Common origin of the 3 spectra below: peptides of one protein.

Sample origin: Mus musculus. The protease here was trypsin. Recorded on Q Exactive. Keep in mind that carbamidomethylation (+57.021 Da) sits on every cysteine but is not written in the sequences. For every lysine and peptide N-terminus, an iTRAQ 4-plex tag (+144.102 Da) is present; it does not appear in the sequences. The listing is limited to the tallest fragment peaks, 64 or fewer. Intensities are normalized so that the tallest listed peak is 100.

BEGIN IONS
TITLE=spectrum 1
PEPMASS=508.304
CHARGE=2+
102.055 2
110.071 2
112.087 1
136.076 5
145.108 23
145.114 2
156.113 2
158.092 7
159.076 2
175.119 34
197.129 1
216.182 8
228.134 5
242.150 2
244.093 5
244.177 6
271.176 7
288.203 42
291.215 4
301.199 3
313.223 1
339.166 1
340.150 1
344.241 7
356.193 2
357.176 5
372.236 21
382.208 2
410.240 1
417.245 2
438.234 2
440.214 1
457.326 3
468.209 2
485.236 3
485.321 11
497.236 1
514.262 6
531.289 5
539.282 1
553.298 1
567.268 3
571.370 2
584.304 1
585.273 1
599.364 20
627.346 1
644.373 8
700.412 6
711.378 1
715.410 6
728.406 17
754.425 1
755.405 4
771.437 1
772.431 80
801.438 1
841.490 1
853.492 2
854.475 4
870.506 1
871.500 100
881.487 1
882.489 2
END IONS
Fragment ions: y1+ 175.119, y2+ 288.203, y3+ 417.245, y4+ 531.289, y5+ 644.373, y6+ 715.410, y7+ 772.431, b1+ 244.177, b2+ 301.199, b3+ 372.236, b4+ 485.321, b5+ 599.364, b6+ 728.406, b7+ 841.490, y1-NH3+ 158.092, y2-NH3+ 271.176, y4-NH3+ 514.262, y5-NH3+ 627.346, y7-H2O+ 754.425, y7-NH3+ 755.405, b6-NH3+ 711.378, a1+ 216.182, a3+ 344.241, a4+ 457.326, a5+ 571.370, a6+ 700.412, LN internal 228.134, GAL internal 242.150, NE internal 244.093, LNE-H2O internal 339.166, GALN internal 356.193, LNE internal 357.176, imm. E 102.055, imm. R-NH3 112.087, tag ion 145.108
Shortlist:
1. VGALNELR (confidence 99%)

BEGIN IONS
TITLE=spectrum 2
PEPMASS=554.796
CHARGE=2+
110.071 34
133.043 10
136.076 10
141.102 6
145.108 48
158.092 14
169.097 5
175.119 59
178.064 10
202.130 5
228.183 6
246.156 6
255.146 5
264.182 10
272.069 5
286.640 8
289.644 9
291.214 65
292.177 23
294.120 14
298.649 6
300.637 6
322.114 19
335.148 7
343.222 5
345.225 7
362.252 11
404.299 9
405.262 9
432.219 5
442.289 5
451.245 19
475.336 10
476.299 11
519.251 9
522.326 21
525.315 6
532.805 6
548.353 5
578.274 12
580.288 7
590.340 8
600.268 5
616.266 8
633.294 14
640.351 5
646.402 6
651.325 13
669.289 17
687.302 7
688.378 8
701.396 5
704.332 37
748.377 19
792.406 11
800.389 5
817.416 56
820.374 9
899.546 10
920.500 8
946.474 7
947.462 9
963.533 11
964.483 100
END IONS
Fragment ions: y1+ 175.119, y3+ 432.219, y4+ 519.251, y5+ 633.294, y6+ 704.332, y7+ 817.416, b1+ 292.177, b2+ 405.262, b3+ 476.299, b4+ 590.340, y1-NH3+ 158.092, y5-NH3+ 616.266, y6-NH3+ 687.302, y7-NH3+ 800.389, a1+ 264.182, tag ion 145.108
Shortlist:
1. FLANSQER (confidence 99%)

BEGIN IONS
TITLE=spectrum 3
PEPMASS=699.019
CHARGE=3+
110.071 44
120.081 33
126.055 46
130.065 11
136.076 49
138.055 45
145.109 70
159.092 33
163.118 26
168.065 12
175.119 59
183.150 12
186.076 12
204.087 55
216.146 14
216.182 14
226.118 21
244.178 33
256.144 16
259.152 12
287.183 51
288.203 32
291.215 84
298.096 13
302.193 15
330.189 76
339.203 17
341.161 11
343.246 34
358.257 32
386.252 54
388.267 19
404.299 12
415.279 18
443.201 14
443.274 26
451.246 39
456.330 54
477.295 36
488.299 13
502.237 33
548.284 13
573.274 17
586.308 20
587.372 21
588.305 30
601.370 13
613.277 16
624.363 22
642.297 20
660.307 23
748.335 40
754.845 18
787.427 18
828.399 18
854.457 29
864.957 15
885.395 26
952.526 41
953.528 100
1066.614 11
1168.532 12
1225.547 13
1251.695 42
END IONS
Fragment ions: y1+ 291.215, y2+ 451.246, y3+ 588.305, y4+ 748.335, y5+ 885.395, y5++ 443.201, y7+ 1168.532, y8+ 1225.547, y8++ 613.277, y10++ 754.845, b1+ 244.178, b2+ 343.246, b3+ 456.330, b4+ 587.372, a1+ 216.182, PWG internal 341.161, imm. H 110.071, imm. W 159.092, tag ion 145.109
Shortlist:
1. VVLMPWGPWHCHCK (confidence 99%)

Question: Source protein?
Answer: Protein MENT (Ment, Q569E4).

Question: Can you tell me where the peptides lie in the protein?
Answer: FLANSQER (148-155), VVLMPWGPWHCHCK (210-223), VGALNELR (244-251).

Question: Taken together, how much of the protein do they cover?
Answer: They cover 9% of the protein, 30 of its 350 residues.